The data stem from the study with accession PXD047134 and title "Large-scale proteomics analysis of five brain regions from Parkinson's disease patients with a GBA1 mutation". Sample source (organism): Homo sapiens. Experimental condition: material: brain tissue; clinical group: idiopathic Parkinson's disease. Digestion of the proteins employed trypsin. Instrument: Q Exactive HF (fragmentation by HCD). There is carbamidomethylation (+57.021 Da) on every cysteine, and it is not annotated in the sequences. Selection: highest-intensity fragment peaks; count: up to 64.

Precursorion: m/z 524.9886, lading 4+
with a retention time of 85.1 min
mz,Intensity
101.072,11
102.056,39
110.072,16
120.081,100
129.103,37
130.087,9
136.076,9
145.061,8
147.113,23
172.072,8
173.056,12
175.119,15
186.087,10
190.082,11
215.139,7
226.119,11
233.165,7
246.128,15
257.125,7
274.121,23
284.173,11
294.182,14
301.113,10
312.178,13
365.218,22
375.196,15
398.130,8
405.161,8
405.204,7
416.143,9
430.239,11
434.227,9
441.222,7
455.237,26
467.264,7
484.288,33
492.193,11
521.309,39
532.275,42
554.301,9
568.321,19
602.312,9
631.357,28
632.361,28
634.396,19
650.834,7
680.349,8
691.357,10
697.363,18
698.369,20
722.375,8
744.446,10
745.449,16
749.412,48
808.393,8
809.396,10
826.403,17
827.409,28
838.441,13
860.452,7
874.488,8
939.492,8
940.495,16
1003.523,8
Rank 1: CLMSPENSDPQFHLEHR
How sure: firm
Molecular formula: C88H133N27O29S2 | Calculated monoisotopic mass: 2095.9204 Da | Precursor error: +2.3 ppm | Intensity explained: 31% | Bonds covered: 10 of 16 | Source protein: Guanylate cyclase soluble subunit beta-1 (GUCY1B1, Q02153) | Neutral mass: 2095.925 Da
Fragment ions: 120.081: immonium F; 532.275: y8²⁺; 102.056: immonium E; 274.121: b2; 110.072: immonium H; 175.119: y1; 246.128: a2; 838.441: y6; 312.178: y2; 492.193: b4; 101.072: immonium Q; 691.357: y5; 554.301: y4; 405.161: b3; 441.222: y3